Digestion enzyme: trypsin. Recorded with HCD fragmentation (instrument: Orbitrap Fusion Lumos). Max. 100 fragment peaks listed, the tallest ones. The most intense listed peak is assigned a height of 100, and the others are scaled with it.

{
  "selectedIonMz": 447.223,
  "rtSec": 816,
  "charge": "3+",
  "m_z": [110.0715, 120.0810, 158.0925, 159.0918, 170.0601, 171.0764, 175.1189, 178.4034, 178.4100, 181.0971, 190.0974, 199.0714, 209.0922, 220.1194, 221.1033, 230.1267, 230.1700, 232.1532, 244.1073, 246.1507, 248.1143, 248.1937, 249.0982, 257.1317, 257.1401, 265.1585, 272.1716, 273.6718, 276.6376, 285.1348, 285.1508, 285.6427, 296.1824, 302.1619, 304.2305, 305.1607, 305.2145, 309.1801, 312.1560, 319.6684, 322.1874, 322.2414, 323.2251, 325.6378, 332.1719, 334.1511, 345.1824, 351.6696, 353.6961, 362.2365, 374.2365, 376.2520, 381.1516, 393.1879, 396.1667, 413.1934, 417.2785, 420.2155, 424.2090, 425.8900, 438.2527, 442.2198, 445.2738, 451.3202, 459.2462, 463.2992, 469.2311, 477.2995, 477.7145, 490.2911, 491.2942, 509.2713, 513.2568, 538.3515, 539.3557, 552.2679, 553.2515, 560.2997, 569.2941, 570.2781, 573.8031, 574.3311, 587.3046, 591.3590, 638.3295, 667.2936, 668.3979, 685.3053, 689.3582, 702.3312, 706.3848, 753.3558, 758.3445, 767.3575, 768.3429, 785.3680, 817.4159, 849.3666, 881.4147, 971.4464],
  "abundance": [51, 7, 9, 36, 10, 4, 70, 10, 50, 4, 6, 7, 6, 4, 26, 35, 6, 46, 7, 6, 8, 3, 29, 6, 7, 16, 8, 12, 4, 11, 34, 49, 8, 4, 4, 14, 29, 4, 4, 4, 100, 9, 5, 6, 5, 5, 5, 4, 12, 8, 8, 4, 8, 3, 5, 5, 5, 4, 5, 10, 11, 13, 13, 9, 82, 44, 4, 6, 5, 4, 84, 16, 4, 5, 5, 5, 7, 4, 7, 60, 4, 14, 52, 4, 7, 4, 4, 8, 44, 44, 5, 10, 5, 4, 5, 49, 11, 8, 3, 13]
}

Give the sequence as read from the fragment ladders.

Precursor at m/z 447.223 and 3+, hence neutral mass 1338.647 Da.

y series, read from the C-terminus, starting from water plus a proton (19.018):
y1 175.1189: +156.1011 = R
y2 322.1874: +147.0685 = F
y3 459.2462: +137.0588 = H
y4 587.3046: +128.0584 = Q
y5 702.3312: +115.0266 = D
y6 849.3666: +147.0354 = M(+15.99)
Delta (MH+ - last y): 490.29 = W with the terminal +304.21

b ions: N-terminus first, starting mass one proton (1.007):
b1 491.2942: +490.2869 = W with the terminal +304.21
b2 638.3295: +147.0353 = M(+15.99)
b3 753.3558: +115.0263 = D
b4 881.4147: +128.0589 = Q
The gap from the last b ion to the whole peptide (MH+, less water) is 440.23, which corresponds to a gap, not read here

Result: (tmtpro)-WM(ox)DQHFR, 1338.646 Da (calculated).

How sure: confident, 99%
Fragment matches: 322.1874 y2, 491.2942 b1, 459.2462 y3, 175.1189 y1, 570.2781 y4-NH3, 587.3046 y4, 110.0715 immonium H, 785.3680 y6-CH4SO, 285.6427 y4-NH3(2+), 463.2992 a1, 689.3582 b3-CH4SO, 702.3312 y5, 159.0918 immonium W, 230.1267 y3(2+), 305.2145 whole tag, 574.3311 b2-CH4SO, 305.1607 y2-NH3, 442.2198 y3-NH3, 817.4159 b4-CH4SO, 285.1348 int. HF, 425.8900 p-CH4SO(3+), 753.3558 b3, 158.0925 y1-NH3, 381.1516 int. DQH, 849.3666 y6, 685.3053 y5-NH3, 638.3295 b2, 120.0810 immonium F, 257.1401 int. HF-CO, 569.2941 y4-H2O, 413.1934 int. QHF, 351.6696 y5(2+), 881.4147 b4